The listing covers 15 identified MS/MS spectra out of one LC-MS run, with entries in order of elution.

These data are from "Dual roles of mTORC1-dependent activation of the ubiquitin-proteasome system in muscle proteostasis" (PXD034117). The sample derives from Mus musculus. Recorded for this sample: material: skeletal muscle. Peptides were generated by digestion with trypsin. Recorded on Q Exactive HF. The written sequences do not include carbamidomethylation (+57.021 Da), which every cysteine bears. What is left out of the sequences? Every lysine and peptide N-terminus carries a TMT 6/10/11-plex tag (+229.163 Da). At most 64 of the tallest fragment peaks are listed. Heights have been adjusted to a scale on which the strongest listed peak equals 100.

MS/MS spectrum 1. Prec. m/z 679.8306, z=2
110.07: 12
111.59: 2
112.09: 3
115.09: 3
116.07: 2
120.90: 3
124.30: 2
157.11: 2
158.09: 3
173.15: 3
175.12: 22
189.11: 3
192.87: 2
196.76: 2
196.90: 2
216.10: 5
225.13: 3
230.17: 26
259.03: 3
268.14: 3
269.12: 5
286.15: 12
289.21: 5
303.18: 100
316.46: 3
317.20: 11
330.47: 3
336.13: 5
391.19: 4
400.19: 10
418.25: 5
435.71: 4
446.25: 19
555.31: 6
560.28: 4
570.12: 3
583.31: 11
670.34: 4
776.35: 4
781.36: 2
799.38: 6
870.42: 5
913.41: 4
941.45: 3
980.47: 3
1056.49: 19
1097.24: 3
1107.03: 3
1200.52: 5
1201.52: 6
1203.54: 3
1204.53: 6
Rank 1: SEHSEAADQR
Probability: 99%
Error: +3.0 ppm
Order not fixed by the main ion series: none
Assignments:
| m/z | ion |
|---|---|
| 110.07 | H immonium |
| 112.09 | R-NH3 immonium |
| 157.11 | y1-H2O |
| 158.09 | y1-NH3 |
| 175.12 | y1 |
| 230.17 | cleaved tag |
| 286.15 | y2-NH3 |
| 289.21 | a1 |
| 303.18 | y2 |
| 317.20 | b1 |
| 391.19 | b5-H2O²⁺ |
| 400.19 | b5²⁺ |
| 418.25 | a2 |
| 435.71 | b6²⁺ |
| 446.25 | b2 |
| 555.31 | a3 |
| 560.28 | y5 |
| 583.31 | b3 |
| 670.34 | b4 |
| 776.35 | y7 |
| 781.36 | b5-H2O |
| 799.38 | b5 |
| 870.42 | b6 |
| 913.41 | y8 |
| 941.45 | b7 |
| 1056.49 | b8 |

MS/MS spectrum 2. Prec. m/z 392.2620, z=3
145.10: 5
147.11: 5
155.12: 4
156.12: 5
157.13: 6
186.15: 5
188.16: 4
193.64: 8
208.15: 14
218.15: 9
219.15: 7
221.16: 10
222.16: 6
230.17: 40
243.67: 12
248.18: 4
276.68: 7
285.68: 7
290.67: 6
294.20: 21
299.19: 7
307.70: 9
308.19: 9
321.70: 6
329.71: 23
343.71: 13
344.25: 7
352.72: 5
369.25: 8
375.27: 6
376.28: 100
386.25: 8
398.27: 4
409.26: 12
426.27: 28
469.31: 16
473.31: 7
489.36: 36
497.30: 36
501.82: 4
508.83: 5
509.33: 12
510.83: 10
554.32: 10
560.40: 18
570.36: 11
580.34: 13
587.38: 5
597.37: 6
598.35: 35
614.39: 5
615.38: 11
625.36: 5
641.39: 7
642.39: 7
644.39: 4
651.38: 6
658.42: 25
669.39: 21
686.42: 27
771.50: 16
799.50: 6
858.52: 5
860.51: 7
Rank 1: RGATAIK
Probability: 98%
Error: +3.6 ppm
Order not fixed by the main ion series: G2-T4
Assignments:
| m/z | ion |
|---|---|
| 193.64 | b1²⁺ |
| 230.17 | cleaved tag |
| 299.19 | b4-H2O²⁺ |
| 308.19 | b4²⁺ |
| 343.71 | b5²⁺ |
| 376.28 | y1 |
| 426.27 | b2-NH3 |
| 489.36 | y2 |
| 497.30 | b3-NH3 |
| 560.40 | y3 |
| 587.38 | a4 |
| 597.37 | b4-H2O |
| 598.35 | b4-NH3 |
| 615.38 | b4 |
| 658.42 | a5 |
| 669.39 | b5-NH3 |
| 686.42 | b5 |
| 771.50 | a6 |
| 799.50 | b6 |

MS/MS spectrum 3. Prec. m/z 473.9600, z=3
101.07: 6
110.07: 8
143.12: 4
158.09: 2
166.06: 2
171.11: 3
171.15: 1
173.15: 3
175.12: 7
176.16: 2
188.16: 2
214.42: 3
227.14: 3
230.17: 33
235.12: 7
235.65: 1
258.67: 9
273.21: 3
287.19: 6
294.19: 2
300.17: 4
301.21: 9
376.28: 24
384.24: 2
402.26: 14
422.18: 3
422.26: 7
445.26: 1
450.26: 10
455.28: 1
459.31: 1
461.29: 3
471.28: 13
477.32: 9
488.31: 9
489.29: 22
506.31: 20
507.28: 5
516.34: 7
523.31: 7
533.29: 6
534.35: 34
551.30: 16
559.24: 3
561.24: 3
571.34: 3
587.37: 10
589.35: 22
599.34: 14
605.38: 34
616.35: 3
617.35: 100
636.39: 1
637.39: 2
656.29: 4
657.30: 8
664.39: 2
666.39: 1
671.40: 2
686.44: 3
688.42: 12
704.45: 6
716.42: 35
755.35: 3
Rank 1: ATSQVVAGTK
Probability: 99%
Error: +5.8 ppm
Order not fixed by the main ion series: none
Assignments:
| m/z | ion |
|---|---|
| 101.07 | Q immonium |
| 143.12 | int VA-CO |
| 171.11 | int VA |
| 230.17 | cleaved tag |
| 258.67 | y3-H2O²⁺ |
| 273.21 | a1 |
| 294.19 | y4-H2O²⁺ |
| 301.21 | b1 |
| 376.28 | y1 |
| 384.24 | b2-H2O |
| 402.26 | b2 |
| 459.31 | y2-H2O |
| 461.29 | a3 |
| 471.28 | b3-H2O |
| 477.32 | y2 |
| 489.29 | b3 |
| 516.34 | y3-H2O |
| 534.35 | y3 |
| 587.37 | y4-H2O |
| 589.35 | a4 |
| 599.34 | b4-H2O |
| 605.38 | y4 |
| 617.35 | b4 |
| 686.44 | y5-H2O |
| 688.42 | a5 |
| 704.45 | y5 |
| 716.42 | b5 |
Further peaks fit a co-eluting peptide: GYTLPPHCSR, charge 3, m/z 472.91; its peaks: y1 175.12, y3 422.18, b2 450.26, b3 551.30, y4 559.24, y5 656.29, b4 664.39

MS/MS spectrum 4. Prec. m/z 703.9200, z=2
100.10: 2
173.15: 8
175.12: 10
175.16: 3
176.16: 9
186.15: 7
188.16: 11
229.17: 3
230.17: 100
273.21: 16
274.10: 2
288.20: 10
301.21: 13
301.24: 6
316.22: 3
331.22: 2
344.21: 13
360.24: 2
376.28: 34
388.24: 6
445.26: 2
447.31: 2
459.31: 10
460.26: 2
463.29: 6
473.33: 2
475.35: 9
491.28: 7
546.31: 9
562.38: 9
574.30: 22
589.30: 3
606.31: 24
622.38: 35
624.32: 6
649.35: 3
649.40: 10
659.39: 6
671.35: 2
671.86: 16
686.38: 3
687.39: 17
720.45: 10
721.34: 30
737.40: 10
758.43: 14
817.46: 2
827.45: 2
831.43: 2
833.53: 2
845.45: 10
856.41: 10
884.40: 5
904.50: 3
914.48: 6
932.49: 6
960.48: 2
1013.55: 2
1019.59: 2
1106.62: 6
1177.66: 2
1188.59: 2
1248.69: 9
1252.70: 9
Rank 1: ASGELASSVK
Probability: 99%
Error: +5.1 ppm
Order not fixed by the main ion series: none
Assignments:
| m/z | ion |
|---|---|
| 230.17 | cleaved tag |
| 273.21 | a1 |
| 274.10 | int SGE |
| 301.21 | b1 |
| 360.24 | a2 |
| 376.28 | y1 |
| 388.24 | b2 |
| 445.26 | b3 |
| 475.35 | y2 |
| 546.31 | a4 |
| 562.38 | y3 |
| 574.30 | b4 |
| 649.40 | y4 |
| 659.39 | a5 |
| 687.39 | b5 |
| 720.45 | y5 |
| 758.43 | b6 |
| 817.46 | a7 |
| 827.45 | b7-H2O |
| 833.53 | y6 |
| 845.45 | b7 |
| 904.50 | a8 |
| 914.48 | b8-H2O |
| 932.49 | b8 |
| 1013.55 | b9-H2O |
| 1019.59 | y8 |
| 1106.62 | y9 |

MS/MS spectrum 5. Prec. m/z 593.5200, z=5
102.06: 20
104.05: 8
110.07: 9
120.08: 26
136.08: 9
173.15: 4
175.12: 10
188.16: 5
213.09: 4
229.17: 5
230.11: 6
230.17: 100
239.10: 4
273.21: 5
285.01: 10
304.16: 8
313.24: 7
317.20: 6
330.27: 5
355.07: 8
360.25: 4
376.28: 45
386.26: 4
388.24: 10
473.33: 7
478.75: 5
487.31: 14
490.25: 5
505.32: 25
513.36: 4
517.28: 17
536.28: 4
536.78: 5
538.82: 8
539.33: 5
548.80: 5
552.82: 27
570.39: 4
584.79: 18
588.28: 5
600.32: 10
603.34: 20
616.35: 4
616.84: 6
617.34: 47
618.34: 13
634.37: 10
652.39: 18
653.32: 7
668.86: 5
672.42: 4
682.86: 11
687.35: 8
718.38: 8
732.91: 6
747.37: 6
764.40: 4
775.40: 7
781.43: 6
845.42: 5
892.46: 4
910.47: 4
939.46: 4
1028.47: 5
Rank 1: SAETEKEMANM[+15.9949]KEEFEK
Probability: 99%
Error: +6.6 ppm
Order not fixed by the main ion series: T4-E5
Assignments:
| m/z | ion |
|---|---|
| 102.06 | E immonium |
| 104.05 | M immonium |
| 120.08 | F immonium |
| 230.17 | cleaved tag |
| 317.20 | b1 |
| 360.25 | a2 |
| 376.28 | y1 |
| 388.24 | b2 |
| 487.31 | y2-H2O |
| 505.32 | y2 |
| 517.28 | b3 |
| 552.82 | b6²⁺ |
| 600.32 | b4-H2O |
| 616.35 | int EKE |
| 617.34 | b7²⁺ |
| 634.37 | y6²⁺ |
| 652.39 | y3 |
| 682.86 | b8²⁺ |
| 718.38 | b9²⁺ |
| 747.37 | b5 |
| 764.40 | y4-NH3 |
| 775.40 | b10²⁺ |
| 781.43 | y4 |
| 892.46 | y5-H2O |
| 910.47 | y5 |

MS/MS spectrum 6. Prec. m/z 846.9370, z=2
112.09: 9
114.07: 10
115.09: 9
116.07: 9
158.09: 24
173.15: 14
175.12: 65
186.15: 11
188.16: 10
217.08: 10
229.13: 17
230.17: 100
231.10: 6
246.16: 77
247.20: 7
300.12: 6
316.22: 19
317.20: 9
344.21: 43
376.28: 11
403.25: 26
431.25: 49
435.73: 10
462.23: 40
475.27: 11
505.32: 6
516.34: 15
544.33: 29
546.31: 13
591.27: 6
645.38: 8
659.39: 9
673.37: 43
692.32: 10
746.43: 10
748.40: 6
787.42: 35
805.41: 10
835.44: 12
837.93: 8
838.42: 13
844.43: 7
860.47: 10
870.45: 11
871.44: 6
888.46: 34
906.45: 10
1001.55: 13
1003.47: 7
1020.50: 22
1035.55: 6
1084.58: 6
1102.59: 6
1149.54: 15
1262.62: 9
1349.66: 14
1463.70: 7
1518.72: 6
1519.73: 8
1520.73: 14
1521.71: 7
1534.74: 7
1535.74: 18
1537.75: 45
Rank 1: NSLENTLTESEAR
Probability: 99%
Error: +3.9 ppm
Order not fixed by the main ion series: S10-E11
Assignments:
| m/z | ion |
|---|---|
| 112.09 | R-NH3 immonium |
| 158.09 | y1-NH3 |
| 175.12 | y1 |
| 217.08 | int ES |
| 229.13 | y2-NH3 |
| 230.17 | cleaved tag |
| 231.10 | int TE |
| 246.16 | y2 |
| 316.22 | a1 |
| 344.21 | b1 |
| 403.25 | a2 |
| 431.25 | b2 |
| 462.23 | y4 |
| 516.34 | a3 |
| 544.33 | b3 |
| 591.27 | y5 |
| 645.38 | a4 |
| 673.37 | b4 |
| 692.32 | y6 |
| 787.42 | b5 |
| 805.41 | y7 |
| 837.93 | precursor-H2O²⁺ |
| 838.42 | precursor-NH3²⁺ |
| 860.47 | a6 |
| 870.45 | b6-H2O |
| 871.44 | b6-NH3 |
| 888.46 | b6 |
| 906.45 | y8 |
| 1001.55 | b7 |
| 1003.47 | y9-NH3 |
| 1020.50 | y9 |
| 1084.58 | b8-H2O |
| 1102.59 | b8 |
| 1149.54 | y10 |
| 1262.62 | y11 |
| 1349.66 | y12 |
Further peaks fit a co-eluting peptide: SASALSISGGEEK, charge 2, m/z 847.48; its peaks: y1 376.28, b3 475.27, y2 505.32, b4 546.31, b5 659.39, b6 746.43, y5 748.40, y6 835.44, y8 1035.55

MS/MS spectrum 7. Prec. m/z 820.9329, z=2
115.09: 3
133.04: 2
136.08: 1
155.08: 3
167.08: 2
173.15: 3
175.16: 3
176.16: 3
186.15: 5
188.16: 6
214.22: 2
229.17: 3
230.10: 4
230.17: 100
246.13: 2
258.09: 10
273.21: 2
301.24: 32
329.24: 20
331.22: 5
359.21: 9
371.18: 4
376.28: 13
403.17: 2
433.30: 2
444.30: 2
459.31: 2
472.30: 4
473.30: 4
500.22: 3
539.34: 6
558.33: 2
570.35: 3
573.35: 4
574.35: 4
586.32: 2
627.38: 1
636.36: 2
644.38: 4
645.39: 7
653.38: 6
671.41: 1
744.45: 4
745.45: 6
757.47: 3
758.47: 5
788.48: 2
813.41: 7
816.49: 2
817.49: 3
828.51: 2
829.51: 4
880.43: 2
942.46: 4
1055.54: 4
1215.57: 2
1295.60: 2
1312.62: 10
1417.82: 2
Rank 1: VPCLECNYK
Probability: 99%
Error: +2.7 ppm
Order not fixed by the main ion series: none
Assignments:
| m/z | ion |
|---|---|
| 133.04 | C(cam) immonium |
| 136.08 | Y immonium |
| 230.17 | cleaved tag |
| 301.24 | a1 |
| 329.24 | b1 |
| 371.18 | int PCL |
| 376.28 | y1 |
| 403.17 | int CLE |
| 500.22 | int PCLE |
| 539.34 | y2 |
| 558.33 | a3 |
| 586.32 | b3 |
| 636.36 | y3-NH3 |
| 653.38 | y3 |
| 813.41 | y4 |
| 942.46 | y5 |
| 1055.54 | y6 |
| 1215.57 | y7 |
| 1295.60 | y8-NH3 |
| 1312.62 | y8 |

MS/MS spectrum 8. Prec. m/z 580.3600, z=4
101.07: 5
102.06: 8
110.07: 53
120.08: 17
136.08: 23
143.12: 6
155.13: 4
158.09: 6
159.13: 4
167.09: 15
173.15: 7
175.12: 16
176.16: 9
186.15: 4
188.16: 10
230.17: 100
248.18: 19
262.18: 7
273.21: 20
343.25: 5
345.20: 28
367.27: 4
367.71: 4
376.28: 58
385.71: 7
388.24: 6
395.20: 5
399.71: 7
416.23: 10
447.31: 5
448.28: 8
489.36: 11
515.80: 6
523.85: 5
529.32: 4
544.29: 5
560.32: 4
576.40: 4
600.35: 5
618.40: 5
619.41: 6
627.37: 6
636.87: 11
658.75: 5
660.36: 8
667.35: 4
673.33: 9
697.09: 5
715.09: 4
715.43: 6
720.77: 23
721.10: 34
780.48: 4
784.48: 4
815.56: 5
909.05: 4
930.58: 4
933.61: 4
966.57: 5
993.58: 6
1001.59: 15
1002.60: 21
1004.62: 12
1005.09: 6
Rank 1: DAQEKLELAEKK
Probability: 99%
Error: +3.5 ppm
Order not fixed by the main ion series: L6-E7, A9-E10
Assignments:
| m/z | ion |
|---|---|
| 101.07 | Q immonium |
| 102.06 | E immonium |
| 230.17 | cleaved tag |
| 345.20 | b1 |
| 367.27 | y2²⁺ |
| 376.28 | y1 |
| 388.24 | a2 |
| 416.23 | b2 |
| 515.80 | b5²⁺ |
| 523.85 | y5²⁺ |
| 544.29 | b3 |
| 636.87 | b7²⁺ |
| 658.75 | y11³⁺ |
| 673.33 | b4 |
| 933.61 | y4 |

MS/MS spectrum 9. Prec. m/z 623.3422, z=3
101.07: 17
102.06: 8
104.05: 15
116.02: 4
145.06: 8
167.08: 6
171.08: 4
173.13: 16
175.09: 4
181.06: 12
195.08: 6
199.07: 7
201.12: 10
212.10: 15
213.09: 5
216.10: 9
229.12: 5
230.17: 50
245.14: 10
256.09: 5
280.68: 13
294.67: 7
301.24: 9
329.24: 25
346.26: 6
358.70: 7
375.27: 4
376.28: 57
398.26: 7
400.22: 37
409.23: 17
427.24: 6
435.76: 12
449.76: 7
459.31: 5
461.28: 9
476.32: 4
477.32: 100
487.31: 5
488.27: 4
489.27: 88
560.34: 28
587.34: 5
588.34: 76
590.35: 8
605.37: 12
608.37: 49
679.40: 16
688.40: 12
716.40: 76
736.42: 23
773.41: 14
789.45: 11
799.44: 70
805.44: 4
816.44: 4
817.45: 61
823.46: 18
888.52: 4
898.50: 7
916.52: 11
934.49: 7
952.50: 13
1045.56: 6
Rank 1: VCVQTVESGAMTK
Probability: 99%
Error: +5.3 ppm
Order not fixed by the main ion series: none
Assignments:
| m/z | ion |
|---|---|
| 101.07 | Q immonium |
| 102.06 | E immonium |
| 104.05 | M immonium |
| 145.06 | int SG |
| 173.13 | int TV-CO |
| 201.12 | int TV |
| 216.10 | int SGA |
| 229.12 | int VE |
| 230.17 | cleaved tag |
| 301.24 | a1 |
| 329.24 | b1 |
| 376.28 | y1 |
| 459.31 | y2-H2O |
| 461.28 | a2 |
| 477.32 | y2 |
| 489.27 | b2 |
| 560.34 | a3 |
| 588.34 | b3 |
| 590.35 | y3-H2O |
| 608.37 | y3 |
| 679.40 | y4 |
| 688.40 | a4 |
| 716.40 | b4 |
| 736.42 | y5 |
| 789.45 | a5 |
| 799.44 | b5-H2O |
| 805.44 | y6-H2O |
| 817.45 | b5 |
| 823.46 | y6 |
| 888.52 | a6 |
| 898.50 | b6-H2O |
| 916.52 | b6 |
| 934.49 | y7-H2O |
| 952.50 | y7 |
| 1045.56 | b7 |

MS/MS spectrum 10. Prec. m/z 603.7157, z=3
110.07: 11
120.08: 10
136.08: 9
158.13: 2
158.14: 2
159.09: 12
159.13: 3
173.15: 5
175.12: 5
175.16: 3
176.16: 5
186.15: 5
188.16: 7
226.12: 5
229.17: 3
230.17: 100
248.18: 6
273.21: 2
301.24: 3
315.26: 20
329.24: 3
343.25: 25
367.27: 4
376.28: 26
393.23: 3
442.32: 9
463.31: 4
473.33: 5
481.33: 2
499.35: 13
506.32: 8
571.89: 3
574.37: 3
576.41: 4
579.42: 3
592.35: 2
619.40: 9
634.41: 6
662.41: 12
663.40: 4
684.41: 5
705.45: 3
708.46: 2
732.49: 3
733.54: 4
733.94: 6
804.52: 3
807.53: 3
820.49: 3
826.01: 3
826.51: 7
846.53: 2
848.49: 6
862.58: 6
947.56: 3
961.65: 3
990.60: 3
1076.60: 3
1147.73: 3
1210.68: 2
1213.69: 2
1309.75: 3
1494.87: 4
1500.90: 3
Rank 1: IVGYWVEKK
Probability: 99%
Error: +4.6 ppm
Order not fixed by the main ion series: none
Assignments:
| m/z | ion |
|---|---|
| 136.08 | Y immonium |
| 159.09 | W immonium |
| 230.17 | cleaved tag |
| 315.26 | a1 |
| 343.25 | b1 |
| 367.27 | y2²⁺ |
| 376.28 | y1 |
| 442.32 | b2 |
| 481.33 | y4²⁺ |
| 499.35 | b3 |
| 574.37 | y5²⁺ |
| 634.41 | a4 |
| 662.41 | b4 |
| 684.41 | y7²⁺ |
| 733.94 | y8²⁺ |
| 820.49 | a5 |
| 848.49 | b5 |
| 862.58 | y3 |
| 947.56 | b6 |
| 961.65 | y4 |
| 1076.60 | b7 |
| 1147.73 | y5 |
Further peaks fit a co-eluting peptide: YLILNATQAESK, charge 3, m/z 603.69; its peaks: y2 463.31, b2 506.32, y3 592.35, b3 619.40, b4 732.49, b5 846.53

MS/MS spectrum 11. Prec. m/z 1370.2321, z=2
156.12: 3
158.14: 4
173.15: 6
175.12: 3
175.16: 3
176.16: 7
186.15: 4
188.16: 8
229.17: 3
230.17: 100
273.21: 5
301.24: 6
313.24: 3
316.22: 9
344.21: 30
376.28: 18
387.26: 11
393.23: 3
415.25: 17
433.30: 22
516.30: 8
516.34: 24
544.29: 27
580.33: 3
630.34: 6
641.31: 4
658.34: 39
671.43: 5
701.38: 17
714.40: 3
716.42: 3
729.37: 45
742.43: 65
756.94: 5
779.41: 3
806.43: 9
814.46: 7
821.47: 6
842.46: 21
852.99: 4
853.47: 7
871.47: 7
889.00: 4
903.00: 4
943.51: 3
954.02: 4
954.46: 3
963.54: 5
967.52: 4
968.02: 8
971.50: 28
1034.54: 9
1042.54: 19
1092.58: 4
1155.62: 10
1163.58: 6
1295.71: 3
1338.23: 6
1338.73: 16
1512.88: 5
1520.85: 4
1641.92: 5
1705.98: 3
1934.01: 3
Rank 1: NAENAIEALKEYEPEM[+15.9949]GK
Probability: 99%
Error: +3.3 ppm
Order not fixed by the main ion series: P14-E15
Assignments:
| m/z | ion |
|---|---|
| 230.17 | cleaved tag |
| 316.22 | a1 |
| 344.21 | b1 |
| 376.28 | y1 |
| 387.26 | a2 |
| 415.25 | b2 |
| 433.30 | y2 |
| 516.30 | a3 |
| 516.34 | y3-CH4SO |
| 544.29 | b3 |
| 580.33 | y3 |
| 630.34 | a4 |
| 641.31 | b4-NH3 |
| 658.34 | b4 |
| 671.43 | int EALK |
| 701.38 | a5 |
| 729.37 | b5 |
| 742.43 | y5-CH4SO |
| 756.94 | b10²⁺ |
| 779.41 | int KEYE |
| 806.43 | y5 |
| 814.46 | a6 |
| 821.47 | b11²⁺ |
| 842.46 | b6 |
| 871.47 | y6-CH4SO |
| 903.00 | b12²⁺ |
| 943.51 | a7 |
| 967.52 | b13²⁺ |
| 968.02 | b13²⁺+i |
| 971.50 | b7 |
| 1034.54 | y7-CH4SO |
| 1042.54 | b8 |
| 1155.62 | b9 |
| 1163.58 | y8-CH4SO |
| 1338.23 | precursor-CH4SO²⁺ |
| 1338.73 | precursor-CH4SO²⁺+i |
| 1512.88 | b10 |
| 1520.85 | y9-CH4SO |
| 1641.92 | b11 |
| 1934.01 | b13 |

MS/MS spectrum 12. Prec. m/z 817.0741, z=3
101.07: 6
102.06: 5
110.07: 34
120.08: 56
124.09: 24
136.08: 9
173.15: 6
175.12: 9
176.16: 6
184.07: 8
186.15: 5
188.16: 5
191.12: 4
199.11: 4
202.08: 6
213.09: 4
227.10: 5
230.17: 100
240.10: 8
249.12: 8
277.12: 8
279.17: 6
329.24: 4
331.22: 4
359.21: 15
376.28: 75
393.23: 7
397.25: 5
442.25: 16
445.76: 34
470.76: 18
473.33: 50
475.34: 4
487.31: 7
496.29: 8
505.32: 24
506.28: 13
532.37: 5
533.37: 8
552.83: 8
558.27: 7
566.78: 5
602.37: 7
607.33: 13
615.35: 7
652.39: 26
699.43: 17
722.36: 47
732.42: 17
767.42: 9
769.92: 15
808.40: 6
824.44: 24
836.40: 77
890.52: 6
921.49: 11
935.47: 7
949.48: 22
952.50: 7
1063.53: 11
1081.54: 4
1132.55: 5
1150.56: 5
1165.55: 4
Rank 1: EFTDNINSAFEQGDFEK
Probability: 99%
Error: +6.3 ppm
Order not fixed by the main ion series: A9-F10
Assignments:
| m/z | ion |
|---|---|
| 101.07 | Q immonium |
| 102.06 | E immonium |
| 120.08 | F immonium |
| 184.07 | int NS-H2O |
| 202.08 | int NS |
| 230.17 | cleaved tag |
| 249.12 | int FT |
| 277.12 | int FE |
| 331.22 | a1 |
| 359.21 | b1 |
| 376.28 | y1 |
| 487.31 | y2-H2O |
| 505.32 | y2 |
| 506.28 | b2 |
| 607.33 | b3 |
| 652.39 | y3 |
| 722.36 | b4 |
| 767.42 | y4 |
| 808.40 | a5 |
| 824.44 | y5 |
| 836.40 | b5 |
| 921.49 | a6 |
| 935.47 | y6-NH3 |
| 949.48 | b6 |
| 952.50 | y6 |
| 1063.53 | b7 |
| 1081.54 | y7 |
| 1132.55 | b8-H2O |
| 1150.56 | b8 |

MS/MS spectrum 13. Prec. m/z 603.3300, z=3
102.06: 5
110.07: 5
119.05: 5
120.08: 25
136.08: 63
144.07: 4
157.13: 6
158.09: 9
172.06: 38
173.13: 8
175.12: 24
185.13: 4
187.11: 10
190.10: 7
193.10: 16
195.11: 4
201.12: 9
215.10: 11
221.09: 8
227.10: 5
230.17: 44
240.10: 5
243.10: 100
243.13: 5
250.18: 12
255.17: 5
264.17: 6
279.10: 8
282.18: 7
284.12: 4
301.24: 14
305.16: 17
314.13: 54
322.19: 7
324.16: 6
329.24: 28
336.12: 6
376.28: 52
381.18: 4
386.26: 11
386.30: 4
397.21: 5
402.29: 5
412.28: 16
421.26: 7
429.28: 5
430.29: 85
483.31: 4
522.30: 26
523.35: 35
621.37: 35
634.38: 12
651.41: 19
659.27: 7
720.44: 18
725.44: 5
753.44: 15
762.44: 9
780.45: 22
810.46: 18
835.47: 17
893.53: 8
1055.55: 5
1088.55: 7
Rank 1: VTPPEGYDVVTVFR
Probability: 90%
Error: -2.1 ppm
Order not fixed by the main ion series: P3-E5
Assignments:
| m/z | ion |
|---|---|
| 102.06 | E immonium |
| 120.08 | F immonium |
| 136.08 | Y immonium |
| 158.09 | y1-NH3 |
| 173.13 | int VT-CO |
| 175.12 | y1 |
| 187.11 | int DV-CO |
| 193.10 | int GY-CO |
| 195.11 | int PP |
| 201.12 | int VT |
| 215.10 | int DV |
| 221.09 | int GY |
| 227.10 | int PE |
| 230.17 | cleaved tag |
| 279.10 | int YD |
| 284.12 | int PEG |
| 301.24 | a1 |
| 305.16 | y2-NH3 |
| 322.19 | y2 |
| 324.16 | int PPE |
| 329.24 | b1 |
| 336.12 | int GYD |
| 381.18 | int PPEG |
| 402.29 | a2 |
| 412.28 | b2-H2O |
| 421.26 | y3 |
| 430.29 | b2 |
| 522.30 | y4 |
| 621.37 | y5 |
| 659.27 | int PPEGYD |
| 720.44 | y6 |
| 725.44 | a5 |
| 753.44 | b5 |
| 810.46 | b6 |
| 835.47 | y7 |
| 1055.55 | y9 |
| 1088.55 | b8 |

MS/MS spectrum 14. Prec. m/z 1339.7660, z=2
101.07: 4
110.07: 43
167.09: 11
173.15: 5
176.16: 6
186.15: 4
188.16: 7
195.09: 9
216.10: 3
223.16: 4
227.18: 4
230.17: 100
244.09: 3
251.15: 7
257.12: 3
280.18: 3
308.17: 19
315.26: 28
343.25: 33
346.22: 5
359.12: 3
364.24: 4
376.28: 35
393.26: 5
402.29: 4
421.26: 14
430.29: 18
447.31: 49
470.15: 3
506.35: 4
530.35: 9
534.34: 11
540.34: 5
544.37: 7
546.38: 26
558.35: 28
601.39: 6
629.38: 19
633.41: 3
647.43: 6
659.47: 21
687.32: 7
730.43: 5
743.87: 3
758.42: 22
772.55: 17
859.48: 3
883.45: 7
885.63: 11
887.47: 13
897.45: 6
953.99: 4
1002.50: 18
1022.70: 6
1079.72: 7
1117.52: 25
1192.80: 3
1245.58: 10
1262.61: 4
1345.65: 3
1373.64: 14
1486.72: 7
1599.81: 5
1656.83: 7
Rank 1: ISQAEEDDQQLLGHLLLVAK
Probability: 99%
Error: +4.4 ppm
Order not fixed by the main ion series: none
Assignments:
| m/z | ion |
|---|---|
| 101.07 | Q immonium |
| 110.07 | H immonium |
| 167.09 | int GH-CO |
| 195.09 | int GH |
| 216.10 | int SQ |
| 223.16 | int HL-CO |
| 227.18 | int LL |
| 230.17 | cleaved tag |
| 244.09 | int DQ |
| 251.15 | int HL |
| 257.12 | int QQ |
| 308.17 | int LGH |
| 315.26 | a1 |
| 343.25 | b1 |
| 359.12 | int DDQ |
| 364.24 | int HLL |
| 376.28 | y1 |
| 402.29 | a2 |
| 421.26 | int LLGH |
| 430.29 | b2 |
| 447.31 | y2 |
| 530.35 | a3 |
| 540.34 | b3-H2O |
| 546.38 | y3 |
| 558.35 | b3 |
| 601.39 | a4 |
| 629.38 | b4 |
| 659.47 | y4 |
| 730.43 | a5 |
| 758.42 | b5 |
| 772.55 | y5 |
| 859.48 | a6 |
| 885.63 | y6 |
| 887.47 | b6 |
| 897.45 | b14²⁺ |
| 953.99 | b15²⁺ |
| 1002.50 | b7 |
| 1022.70 | y7 |
| 1079.72 | y8 |
| 1117.52 | b8 |
| 1192.80 | y9 |
| 1245.58 | b9 |
| 1345.65 | a10 |
| 1373.64 | b10 |
| 1486.72 | b11 |
| 1599.81 | b12 |
| 1656.83 | b13 |

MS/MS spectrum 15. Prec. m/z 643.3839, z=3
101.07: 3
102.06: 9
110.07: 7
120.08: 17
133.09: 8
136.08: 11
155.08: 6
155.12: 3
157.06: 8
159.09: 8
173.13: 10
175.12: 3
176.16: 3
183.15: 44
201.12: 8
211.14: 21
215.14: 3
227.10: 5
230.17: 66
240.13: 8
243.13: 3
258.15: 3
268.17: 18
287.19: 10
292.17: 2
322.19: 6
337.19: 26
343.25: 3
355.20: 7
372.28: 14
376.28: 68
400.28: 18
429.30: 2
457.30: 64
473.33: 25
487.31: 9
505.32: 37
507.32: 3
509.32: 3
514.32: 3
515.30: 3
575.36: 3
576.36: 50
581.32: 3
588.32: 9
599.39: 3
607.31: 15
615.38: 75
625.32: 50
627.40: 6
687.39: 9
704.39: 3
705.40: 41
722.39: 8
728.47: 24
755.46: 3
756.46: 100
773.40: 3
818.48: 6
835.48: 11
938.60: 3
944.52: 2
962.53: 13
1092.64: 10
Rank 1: GIGWLPLGSLEAEK
Probability: 99%
Error: +5.9 ppm
Order not fixed by the main ion series: W4-L5, P6-L7, G8-S9
Assignments:
| m/z | ion |
|---|---|
| 102.06 | E immonium |
| 159.09 | W immonium |
| 173.13 | int SL-CO |
| 183.15 | int LP-CO |
| 201.12 | int SL |
| 211.14 | int LP |
| 215.14 | int LE-CO |
| 230.17 | cleaved tag |
| 240.13 | int LGS-H2O |
| 243.13 | int LE |
| 258.15 | int LGS |
| 268.17 | int PLG |
| 287.19 | b1 |
| 355.20 | int PLGS |
| 372.28 | a2 |
| 376.28 | y1 |
| 400.28 | b2 |
| 429.30 | a3 |
| 457.30 | b3 |
| 487.31 | y2-H2O |
| 505.32 | y2 |
| 576.36 | y3 |
| 687.39 | y4-H2O |
| 705.40 | y4 |
| 728.47 | a5 |
| 756.46 | b5 |
| 818.48 | y5 |
| 944.52 | y7-H2O |
| 962.53 | y7 |
| 1092.64 | b9-H2O |